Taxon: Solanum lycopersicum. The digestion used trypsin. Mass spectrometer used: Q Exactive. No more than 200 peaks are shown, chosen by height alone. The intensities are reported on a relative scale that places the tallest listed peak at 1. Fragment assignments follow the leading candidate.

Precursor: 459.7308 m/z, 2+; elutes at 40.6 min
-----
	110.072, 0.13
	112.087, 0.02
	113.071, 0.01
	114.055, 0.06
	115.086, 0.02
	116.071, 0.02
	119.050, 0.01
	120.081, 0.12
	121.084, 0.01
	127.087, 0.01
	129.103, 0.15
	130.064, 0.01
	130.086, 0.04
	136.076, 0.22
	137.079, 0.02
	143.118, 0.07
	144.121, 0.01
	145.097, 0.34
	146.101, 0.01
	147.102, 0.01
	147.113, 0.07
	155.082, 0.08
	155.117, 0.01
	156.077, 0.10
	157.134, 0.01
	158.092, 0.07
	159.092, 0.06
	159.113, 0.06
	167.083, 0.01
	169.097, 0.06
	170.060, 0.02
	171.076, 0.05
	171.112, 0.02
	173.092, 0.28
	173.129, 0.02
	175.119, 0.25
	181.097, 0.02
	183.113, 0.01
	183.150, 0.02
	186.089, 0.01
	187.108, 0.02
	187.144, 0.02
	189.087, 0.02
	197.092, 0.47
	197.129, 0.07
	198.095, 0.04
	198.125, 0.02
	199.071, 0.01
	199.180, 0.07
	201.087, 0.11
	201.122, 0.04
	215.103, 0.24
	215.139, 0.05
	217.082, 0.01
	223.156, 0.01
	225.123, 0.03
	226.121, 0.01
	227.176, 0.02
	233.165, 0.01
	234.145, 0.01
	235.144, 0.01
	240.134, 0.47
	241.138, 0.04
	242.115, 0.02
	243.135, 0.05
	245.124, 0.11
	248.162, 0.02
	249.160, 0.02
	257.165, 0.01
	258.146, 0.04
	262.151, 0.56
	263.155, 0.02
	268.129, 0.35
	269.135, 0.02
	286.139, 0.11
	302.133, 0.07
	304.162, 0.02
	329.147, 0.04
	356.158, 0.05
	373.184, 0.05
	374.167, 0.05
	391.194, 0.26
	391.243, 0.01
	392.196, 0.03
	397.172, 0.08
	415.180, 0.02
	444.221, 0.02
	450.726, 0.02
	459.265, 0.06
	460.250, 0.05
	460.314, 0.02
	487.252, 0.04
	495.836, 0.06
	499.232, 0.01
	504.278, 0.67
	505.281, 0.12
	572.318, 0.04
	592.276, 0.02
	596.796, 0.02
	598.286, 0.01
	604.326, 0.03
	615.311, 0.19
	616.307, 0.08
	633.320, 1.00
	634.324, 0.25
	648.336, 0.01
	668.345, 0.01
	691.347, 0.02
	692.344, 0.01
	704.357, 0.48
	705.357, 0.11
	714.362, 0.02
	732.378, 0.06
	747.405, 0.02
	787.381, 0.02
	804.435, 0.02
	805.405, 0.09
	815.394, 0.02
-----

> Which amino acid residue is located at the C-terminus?
Arginine [R].

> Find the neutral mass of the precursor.
The expression (m/z − 1.00728) × 2 evaluates to 917.447 Da.

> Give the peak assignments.
y1 (175.119), y2 (262.151), y3 (391.194), y4 (504.278), y5 (633.320), y6 (704.357), y7 (805.405), b1 (114.055), b2 (215.103), b3 (286.139), b4 (415.180), y1-NH3 (158.092), y2-NH3 (245.124), y3-H2O (373.184), y3-NH3 (374.167), y4-NH3 (487.252), y5-H2O (615.311), b2-H2O (197.092), b3-H2O (268.129), b4-H2O (397.172), a2 (187.108), a3 (258.146), precursor-H2O^2 (450.726), internal-TA-CO (145.097), internal-TA-H2O (155.082), internal-TA (173.092), internal-ES-CO (189.087), internal-ES-H2O (199.071), internal-AE (201.087), internal-EL-CO (215.139), internal-ES (217.082), internal-EL-H2O (225.123), internal-EL (243.135), internal-TAE (302.133), imm. R-NH3 (112.087), internal-TA-CO M+1 (146.101), b2-H2O M+1 (198.095), y2 M+1 (263.155), b3-H2O M+1 (269.135), y3 M+1 (392.196), y4 M+1 (505.281), y5 M+1 (634.324), y6 M+1 (705.357)

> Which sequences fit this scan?
(+42.01)-ATAELESR (prob. 0.99)